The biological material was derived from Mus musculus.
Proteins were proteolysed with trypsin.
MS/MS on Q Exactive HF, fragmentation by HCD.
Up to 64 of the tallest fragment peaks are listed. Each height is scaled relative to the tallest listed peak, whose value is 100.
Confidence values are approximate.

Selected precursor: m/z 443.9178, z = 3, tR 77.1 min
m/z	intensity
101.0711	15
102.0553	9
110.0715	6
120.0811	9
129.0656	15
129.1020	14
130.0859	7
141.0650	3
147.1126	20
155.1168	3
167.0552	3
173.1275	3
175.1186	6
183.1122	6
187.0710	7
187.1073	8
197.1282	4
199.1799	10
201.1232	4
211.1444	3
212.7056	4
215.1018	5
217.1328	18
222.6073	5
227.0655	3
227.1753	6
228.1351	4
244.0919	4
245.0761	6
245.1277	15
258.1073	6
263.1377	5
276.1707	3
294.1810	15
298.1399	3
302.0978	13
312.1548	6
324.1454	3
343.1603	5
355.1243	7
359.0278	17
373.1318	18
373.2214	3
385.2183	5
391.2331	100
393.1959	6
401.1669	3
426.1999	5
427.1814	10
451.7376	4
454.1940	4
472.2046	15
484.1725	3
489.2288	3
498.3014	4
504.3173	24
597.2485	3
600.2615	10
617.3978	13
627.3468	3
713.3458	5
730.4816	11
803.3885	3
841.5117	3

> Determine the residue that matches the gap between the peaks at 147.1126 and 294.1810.
Observed difference: 147.0684. Matching residue: phenylalanine (F). Residue mass: 147.0684.

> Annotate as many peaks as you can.
147.1126 [y1 +K], 294.1810 [y2 +F], 391.2331 [y3 +P], 504.3173 [y4 +I], 617.3978 [y5 +L], 730.4816 [y6 +L], 129.0656 [b2 +AG], 258.1073 [b3 +E], 373.1318 [b4 +D], 472.2046 [b5 +V], 600.2615 [b6 +Q], 713.3458 [b7 +L], 129.1020 [y1-H2O], 130.0859 [y1-NH3], 276.1707 [y2-H2O], 373.2214 [y3-H2O], 841.5117 [y7-NH3], 355.1243 [b4-H2O], 454.1940 [b5-H2O], 101.0711 [a2], 187.0710 [internal GE], 187.1073 [internal DV-CO], 199.1799 [internal LL-CO], 211.1444 [internal IP], 215.1018 [internal DV], 217.1328 [internal PF-CO], 227.0655 [internal ED-H2O], 227.1753 [internal LL], 228.1351 [internal VQ], 245.0761 [internal ED], 245.1277 [internal PF], 302.0978 [internal GED], 343.1603 [internal DVQ], 401.1669 [internal GEDV], 102.0553 [Imm-E], 120.0811 [Imm-F]

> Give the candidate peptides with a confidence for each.
AGEDVQLLIPFK
Assignment confidence: 0.99

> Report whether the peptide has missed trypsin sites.
No missed sites.

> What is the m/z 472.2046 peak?
The signal at m/z 472.2046 is annotated b5: the first 5 residues (AGEDV), charge 1+.

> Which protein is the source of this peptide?
Titin (Ttn, A2ASS6), residues 29074 to 29085.